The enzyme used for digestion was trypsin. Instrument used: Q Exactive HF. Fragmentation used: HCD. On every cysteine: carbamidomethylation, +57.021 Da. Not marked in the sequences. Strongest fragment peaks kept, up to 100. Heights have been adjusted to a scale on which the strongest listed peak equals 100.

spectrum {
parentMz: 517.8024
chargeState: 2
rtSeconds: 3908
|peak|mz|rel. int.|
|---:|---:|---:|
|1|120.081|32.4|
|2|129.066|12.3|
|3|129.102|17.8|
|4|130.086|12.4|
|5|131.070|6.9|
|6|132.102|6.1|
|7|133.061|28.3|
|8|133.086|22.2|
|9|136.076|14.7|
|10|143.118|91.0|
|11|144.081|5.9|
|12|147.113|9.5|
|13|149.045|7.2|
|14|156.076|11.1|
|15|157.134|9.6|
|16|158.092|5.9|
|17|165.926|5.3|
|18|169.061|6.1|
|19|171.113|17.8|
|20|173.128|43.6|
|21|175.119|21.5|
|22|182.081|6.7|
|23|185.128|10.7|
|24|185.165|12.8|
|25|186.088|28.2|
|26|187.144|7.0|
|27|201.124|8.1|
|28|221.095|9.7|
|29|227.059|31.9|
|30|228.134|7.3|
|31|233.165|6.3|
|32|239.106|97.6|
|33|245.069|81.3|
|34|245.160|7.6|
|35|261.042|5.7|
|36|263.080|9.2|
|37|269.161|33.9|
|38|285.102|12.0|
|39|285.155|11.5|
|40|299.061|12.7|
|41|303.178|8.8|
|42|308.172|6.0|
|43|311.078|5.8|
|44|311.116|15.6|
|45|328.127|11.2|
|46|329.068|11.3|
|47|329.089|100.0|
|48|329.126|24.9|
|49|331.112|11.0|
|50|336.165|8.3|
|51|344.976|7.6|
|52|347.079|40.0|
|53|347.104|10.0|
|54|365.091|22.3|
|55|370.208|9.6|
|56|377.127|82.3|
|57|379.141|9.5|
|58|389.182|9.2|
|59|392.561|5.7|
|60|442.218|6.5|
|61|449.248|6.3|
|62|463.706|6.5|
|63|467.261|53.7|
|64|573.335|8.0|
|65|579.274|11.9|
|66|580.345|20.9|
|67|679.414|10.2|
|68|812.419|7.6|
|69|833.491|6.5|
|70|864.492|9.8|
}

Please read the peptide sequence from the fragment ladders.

The 2+ precursor ion, m/z 517.8024, has neutral mass 1033.590 Da.

In the y series, reading runs from the C-terminus and begins at water plus a proton (19.018):
y1 132.102: +113.084 = L/I
y2 269.161: +137.059 = H
y3 370.208: +101.047 = T
y4 467.261: +97.053 = P
y5 580.345: +113.084 = L/I
y6 679.414: +99.069 = V
y8 864.492: +185.078 = a gap that may be A + N, or G + Q (this step gives no order)
Gap from the last y ion to MH+: 170.11 = a gap that may be A + V, or G + L/I (this step gives no order)

With a proton (1.007) as the starting point, the b ladder from the N-terminus reads:
b2 171.113: +170.106 = a gap that may be A + V, or G + L/I (this step gives no order)
b3 228.134: +57.021 = G

Given the precursor mass, the b ion at 228.134 and the y ion at 679.414 break bonds that are 128.06 apart: Q

What the steps support is <gap 170.106>GQVLPTHL; they leave the rest open. Read L as L or I.

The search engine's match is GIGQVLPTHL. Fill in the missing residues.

Gap 170.106 -> GI (170.106)
Whole peptide: calculated 1033.592 Da, measured 1033.590.

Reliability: 99%
Annotation: y1 (132.10), a2 (143.12), b2 (171.11), b3 (228.13), y2 (269.16), y3 (370.21), y4-H2O (449.25), y4 (467.26), y5 (580.35), y6 (679.41), y8 (864.49)